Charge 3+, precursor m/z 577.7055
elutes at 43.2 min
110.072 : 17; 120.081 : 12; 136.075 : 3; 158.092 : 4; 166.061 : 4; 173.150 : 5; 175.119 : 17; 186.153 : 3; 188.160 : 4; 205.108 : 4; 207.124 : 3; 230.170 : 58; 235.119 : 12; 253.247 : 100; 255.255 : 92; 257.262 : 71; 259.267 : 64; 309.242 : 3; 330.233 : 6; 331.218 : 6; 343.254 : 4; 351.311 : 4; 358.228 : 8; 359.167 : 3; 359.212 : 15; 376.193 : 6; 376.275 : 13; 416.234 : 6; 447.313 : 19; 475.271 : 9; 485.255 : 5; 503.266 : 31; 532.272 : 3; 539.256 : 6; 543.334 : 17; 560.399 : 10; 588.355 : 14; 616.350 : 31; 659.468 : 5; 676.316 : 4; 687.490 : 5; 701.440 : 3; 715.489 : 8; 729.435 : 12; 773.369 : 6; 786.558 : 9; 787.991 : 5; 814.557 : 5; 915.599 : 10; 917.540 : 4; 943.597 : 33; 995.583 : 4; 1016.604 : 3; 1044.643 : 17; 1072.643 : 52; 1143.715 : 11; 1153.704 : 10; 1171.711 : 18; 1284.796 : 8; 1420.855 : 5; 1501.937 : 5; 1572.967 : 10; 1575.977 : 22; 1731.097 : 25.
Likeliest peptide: [TMT6plex]-QK[TMT6plex]VEEVIAK[TMT6plex] (confidence 99%)
PTMs: a TMT 6/10/11-plex tag on the N-terminus, a TMT 6/10/11-plex tag on K2 and a TMT 6/10/11-plex tag on K9; Explained intensity: 34%; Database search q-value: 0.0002; Observed mass: 1730.095 Da; Order taken from the database: none
Fragment annotation:
y1 376.275
y2 447.313
y3 560.399
y4 659.468
y4^2 330.233
y6 917.540
b1 358.228
b2 715.489
b3 814.557
b4 943.597
b5 1072.643
b6 1171.711
b7 1284.796
b6-H2O 1153.704
a2 687.490
a3 786.558
a4 915.599
a5 1044.643
a6 1143.715
p 1731.097
whole tag 230.170

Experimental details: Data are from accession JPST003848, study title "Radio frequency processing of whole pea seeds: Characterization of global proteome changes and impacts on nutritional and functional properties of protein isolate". The sample derives from Lathyrus oleraceus subsp. oleraceus. The proteins were cleaved with trypsin. Acquired on Q Exactive.